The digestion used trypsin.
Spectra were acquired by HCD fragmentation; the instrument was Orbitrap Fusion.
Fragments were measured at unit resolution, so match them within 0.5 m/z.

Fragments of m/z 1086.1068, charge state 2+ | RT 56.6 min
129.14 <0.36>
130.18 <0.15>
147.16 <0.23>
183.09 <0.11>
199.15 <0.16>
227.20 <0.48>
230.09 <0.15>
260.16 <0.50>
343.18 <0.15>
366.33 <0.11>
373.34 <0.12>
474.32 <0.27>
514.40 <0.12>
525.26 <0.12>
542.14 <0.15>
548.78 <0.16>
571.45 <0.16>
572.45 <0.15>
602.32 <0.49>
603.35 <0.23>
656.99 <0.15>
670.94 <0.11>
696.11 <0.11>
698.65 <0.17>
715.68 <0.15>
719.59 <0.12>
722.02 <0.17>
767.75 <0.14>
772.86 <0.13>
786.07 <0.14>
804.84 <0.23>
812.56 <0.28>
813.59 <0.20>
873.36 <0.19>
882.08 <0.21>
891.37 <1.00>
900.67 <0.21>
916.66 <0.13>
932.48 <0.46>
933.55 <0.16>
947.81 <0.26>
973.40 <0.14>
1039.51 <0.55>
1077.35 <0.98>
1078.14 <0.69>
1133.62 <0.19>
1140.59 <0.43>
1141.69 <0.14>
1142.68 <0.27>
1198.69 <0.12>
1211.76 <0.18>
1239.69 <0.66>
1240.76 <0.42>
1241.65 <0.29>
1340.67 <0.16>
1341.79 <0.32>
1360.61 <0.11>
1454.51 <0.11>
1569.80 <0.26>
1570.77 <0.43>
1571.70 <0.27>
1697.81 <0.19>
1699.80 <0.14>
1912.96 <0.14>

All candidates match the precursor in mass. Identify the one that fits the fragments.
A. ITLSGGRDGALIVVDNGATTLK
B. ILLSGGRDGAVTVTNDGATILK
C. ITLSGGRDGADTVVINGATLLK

Which one? B, ILLSGGRDGAVTVTNDGATILK.

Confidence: near certain
Annotated peaks: y1 +K = 147.16; y2 +L = 260.16; y3 +I = 373.34; y4 +T = 474.32; y6 +GA = 602.32; y9 +TND = 932.48; y19²⁺ = 916.66; b2 +IL = 227.20; b8 = 812.56; b11 +GAV = 1039.51; b12 +T = 1140.59; b13 +V = 1239.69; b14 +T = 1340.67; b14²⁺ = 670.94; b16 +ND = 1569.80; b18 +GA = 1697.81; y1-H2O = 129.14; a2 = 199.15; parent-H2O²⁺ = 1077.35; y6 isotope = 603.35; y9 isotope = 933.55; b12 isotope = 1141.69; b13 isotope = 1240.76